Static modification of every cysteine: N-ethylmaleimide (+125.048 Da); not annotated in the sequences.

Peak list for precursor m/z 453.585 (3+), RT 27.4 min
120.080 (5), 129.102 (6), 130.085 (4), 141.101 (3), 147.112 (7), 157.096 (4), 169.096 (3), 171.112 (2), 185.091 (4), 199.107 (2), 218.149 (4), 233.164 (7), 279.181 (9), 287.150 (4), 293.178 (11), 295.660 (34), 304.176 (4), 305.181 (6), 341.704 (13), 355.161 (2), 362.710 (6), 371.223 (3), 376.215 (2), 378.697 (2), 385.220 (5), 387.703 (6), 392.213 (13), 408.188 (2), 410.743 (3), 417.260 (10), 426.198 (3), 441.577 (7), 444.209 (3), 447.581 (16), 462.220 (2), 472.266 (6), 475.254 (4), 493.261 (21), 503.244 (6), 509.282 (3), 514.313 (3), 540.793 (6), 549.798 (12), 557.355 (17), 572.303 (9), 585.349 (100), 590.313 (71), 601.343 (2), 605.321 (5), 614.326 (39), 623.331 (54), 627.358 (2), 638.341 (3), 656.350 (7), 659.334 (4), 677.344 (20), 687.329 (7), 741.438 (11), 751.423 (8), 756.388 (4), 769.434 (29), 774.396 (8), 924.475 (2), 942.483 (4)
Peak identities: 147.112 -> y1 +K; 218.149 -> y2 +A; 305.181 -> y3 +S; 392.213 -> y4 +S; 493.261 -> y5 +T; 590.313 -> y6 +P; 295.660 -> y6^2+; 677.344 -> y7 +S; 774.396 -> y8 +P; 387.703 -> y8^2+; 942.483 -> y10 +PA; 549.798 -> y11^2+ +R; 623.331 -> y12^2+ +F; 417.260 -> b3 +IFR; 514.313 -> b4 +P; 585.349 -> b5 +A; 293.178 -> b5^2+; 341.704 -> b6^2+ +P; 769.434 -> b7 +S; 385.220 -> b7^2+; 129.102 -> y1-H2O; 130.085 -> y1-NH3; 475.254 -> y5-H2O; 572.303 -> y6-H2O; 287.150 -> y6-NH3^2+; 659.334 -> y7-H2O; 756.388 -> y8-H2O; 378.697 -> y8-H2O^2+; 924.475 -> y10-H2O; 540.793 -> y11-H2O^2+; 614.326 -> y12-H2O^2+; 751.423 -> b7-H2O; 376.215 -> b7-H2O^2+; 233.164 -> a2; 557.355 -> a5; 741.438 -> a7; 447.581 -> precursor-H2O^3+; 141.101 -> internal-PA-CO; 157.096 -> internal-PS-CO; 169.096 -> internal-PA; 171.112 -> internal-PT-CO; 185.091 -> internal-PS; 199.107 -> internal-PT; 304.176 -> internal-FR; 444.209 -> internal-PTSSA; 472.266 -> internal-FRPA; 120.080 -> imm. F
Proposed sequence: IFRPAPSPTSSAK [very high, 99%]
Elemental formula: C61H99N17O18; Calculated mass: 1357.7354 Da; Matched intensity: 89%; Cleavages seen: 12 of 12; Neutral mass: 1357.733 Da; Stretches of unproven order: none

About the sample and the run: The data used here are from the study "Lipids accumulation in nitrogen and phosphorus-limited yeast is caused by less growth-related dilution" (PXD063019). The study's record names Yarrowia lipolytica and Rhodotorula toruloides. Sample details: strain: IFO0880; material: cells; method: label-free data-dependent acquisition, Orbitrap Fusion Lumos. enzyme=trypsin. The spectra were recorded with HCD fragmentation.